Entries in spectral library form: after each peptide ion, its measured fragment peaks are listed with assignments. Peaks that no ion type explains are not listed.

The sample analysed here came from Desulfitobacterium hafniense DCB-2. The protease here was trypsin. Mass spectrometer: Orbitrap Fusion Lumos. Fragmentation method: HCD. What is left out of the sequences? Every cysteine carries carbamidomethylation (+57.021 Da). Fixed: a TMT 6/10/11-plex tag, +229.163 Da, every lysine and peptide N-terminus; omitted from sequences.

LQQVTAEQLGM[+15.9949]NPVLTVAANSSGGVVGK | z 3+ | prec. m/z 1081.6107
169.135: 48 "int(PV-CO)"
197.130: 32 "int(PV)"
205.066: 12 "int(GM[+15.9949])"
212.105: 9 "int(NP)"
230.172: 39 "whole tag"
240.100: 8 "int(EQ-H2O)"
258.111: 9 "int(EQ)"
262.088: 11 "int(M[+15.9949]N)"
310.215: 11 "int(PVL)"
311.174: 14 "int(NPV)"
319.110: 15 "int(GM[+15.9949]N)"
343.258: 10 "b1"
376.280: 26 "y1"
432.196: 11 "int(LGM[+15.9949]N)"
433.302: 96 "y2"
471.318: 26 "b2"
532.371: 76 "y3"
571.383: 9 "a3"
599.378: 39 "b3"
631.441: 12 "y4"
670.452: 13 "a4"
688.462: 22 "y5"
698.447: 79 "b4"
745.485: 39 "y6"
781.484: 10 "b5-H2O"
799.495: 54 "b5"
832.517: 36 "y7"
852.524: 11 "b6-H2O"
870.533: 57 "b6"
919.550: 31 "y8"
971.581: 11 "a7"
999.576: 81 "b7"
1033.593: 35 "y9"
1099.642: 10 "a8"
1104.632: 40 "y10"
1127.636: 100 "b8"
1175.669: 64 "y11"
1240.722: 50 "b9"
1274.737: 12 "y12"
1275.741: 12 "y12 isotope"
1297.743: 27 "b10"
1298.745: 29 "b10 isotope"
1375.786: 14 "y13"
1376.788: 16 "y13 isotope"
1380.781: 10 "b11-CH4SO"
1444.775: 11 "b11"
1494.826: 9 "b12-CH4SO"
1495.825: 10 "b12-CH4SO isotope"
1558.822: 15 "b12"
1559.823: 19 "b12 isotope"
Probability correct: 0.99

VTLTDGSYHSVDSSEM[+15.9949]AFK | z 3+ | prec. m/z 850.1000
110.072: 100 "Imm-H"
136.077: 39 "Imm-Y"
197.105: 3 "int(HS-CO)"
207.090: 7 "int(HS-H2O)"
217.084: 3 "int(TD)"
225.101: 17 "int(HS)"
230.173: 61 "whole tag"
273.137: 6 "int(YH-CO)"
301.133: 8 "int(YH)"
301.247: 20 "a1"
329.242: 28 "b1"
370.155: 3 "int(SYH-H2O)"
376.280: 41 "y1"
388.166: 4 "int(SYH)"
430.291: 26 "b2"
439.199: 8 "int(HSVD)"
515.382: 6 "a3"
523.351: 33 "y2"
525.366: 3 "b3-H2O"
543.377: 26 "b3"
594.388: 29 "y3"
602.321: 16 "b9²⁺"
636.832: 23 "b10-H2O²⁺"
644.426: 16 "b4"
645.837: 17 "b10²⁺"
677.426: 27 "y4-CH4SO"
686.367: 5 "b11-H2O²⁺"
741.432: 4 "y4"
743.881: 4 "b12-H2O²⁺"
752.886: 10 "b12²⁺"
759.454: 49 "b5"
806.470: 11 "y5-CH4SO"
816.476: 27 "b6"
875.513: 24 "a7"
885.498: 24 "b7-H2O"
893.503: 12 "y6-CH4SO"
903.508: 67 "b7"
980.536: 19 "y7-CH4SO"
1038.578: 22 "a8"
1048.563: 18 "b8-H2O"
1066.573: 40 "b8"
1095.564: 20 "y8-CH4SO"
1194.633: 9 "y9-CH4SO"
1281.666: 13 "y10-CH4SO"
Probability correct: 0.99

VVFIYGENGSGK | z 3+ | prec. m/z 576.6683
102.056: 10 "Imm-E"
120.082: 13 "Imm-F"
136.077: 96 "Imm-Y"
159.078: 6 "int(GE-CO)"
187.073: 12 "int(GE)"
193.099: 5 "int(YG-CO)"
221.094: 12 "int(YG)"
230.172: 100 "whole tag"
301.246: 14 "a1"
329.241: 36 "b1"
376.279: 91 "y1"
400.316: 7 "a2"
428.311: 69 "b2"
433.301: 71 "y2"
520.333: 30 "y3"
547.385: 11 "a3"
660.471: 14 "a4"
674.372: 14 "y5-NH3"
688.465: 89 "b4"
691.399: 21 "y5"
851.529: 13 "b5"
860.439: 11 "y7-NH3"
877.464: 9 "y7"
908.550: 16 "b6"
1037.595: 6 "b7"
1038.594: 7 "b7 isotope"
Probability correct: 0.99

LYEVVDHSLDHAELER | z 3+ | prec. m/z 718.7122
110.072: 70 "Imm-H"
136.077: 17 "Imm-Y"
158.094: 11 "y1-NH3"
175.120: 46 "y1"
230.172: 100 "whole tag"
304.164: 13 "y2"
315.262: 11 "a1"
343.257: 17 "b1"
417.249: 11 "y3"
506.322: 11 "b2"
607.371: 10 "a3"
617.330: 14 "y5"
635.366: 49 "b3"
700.872: 7 "b10²⁺"
734.435: 29 "b4"
754.390: 43 "y6"
833.505: 7 "b5"
869.419: 13 "y7"
948.531: 60 "b6"
982.502: 17 "y8"
1069.534: 20 "y9"
Probability correct: 0.99

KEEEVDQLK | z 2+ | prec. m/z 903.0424
230.172: 77 "whole tag"
376.279: 41 "y1"
487.787: 4 "b4²⁺"
489.364: 16 "y2"
559.438: 10 "a1"
587.434: 25 "b1"
594.835: 14 "b6²⁺"
599.414: 5 "y3-H2O"
600.398: 13 "y3-NH3"
617.424: 44 "y3"
658.865: 8 "b7²⁺"
688.482: 9 "a2"
716.478: 18 "b2"
732.452: 14 "y4"
817.526: 9 "a3"
831.522: 11 "y5"
845.522: 21 "b3"
894.038: 9 "precursor-H2O²⁺"
946.570: 17 "a4"
960.565: 10 "y6"
974.565: 39 "b4"
1045.640: 9 "a5"
1073.634: 16 "b5"
1089.609: 10 "y7"
1170.652: 4 "b6-H2O"
1188.662: 100 "b6"
1218.652: 14 "y8"
1288.725: 9 "a7"
1316.721: 32 "b7"
1401.811: 7 "a8"
1429.807: 15 "b8"
Probability correct: 0.99

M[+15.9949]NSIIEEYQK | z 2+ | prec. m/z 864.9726
136.077: 3 "Imm-Y"
230.172: 100 "whole tag"
372.180: 3 "int(IEE)"
376.279: 34 "y1"
377.208: 5 "b1"
427.254: 14 "b2-CH4SO"
487.312: 4 "y2-NH3"
504.338: 20 "y2"
514.286: 34 "b3-CH4SO"
550.289: 3 "a3"
578.284: 7 "b3"
627.371: 40 "b4-CH4SO"
663.374: 3 "a4"
667.402: 27 "y3"
691.369: 5 "b4"
740.456: 22 "b5-CH4SO"
778.435: 4 "y4-H2O"
796.445: 20 "y4"
832.972: 60 "precursor-CH4SO²⁺"
869.498: 27 "b6-CH4SO"
907.478: 7 "y5-H2O"
925.489: 27 "y5"
933.495: 3 "b6"
998.542: 31 "b7-CH4SO"
1038.573: 26 "y6"
1151.657: 11 "y7"
1161.607: 13 "b8-CH4SO"
1238.690: 9 "y8"
1289.664: 8 "b9-CH4SO"
1352.733: 12 "y9"
Probability correct: 0.99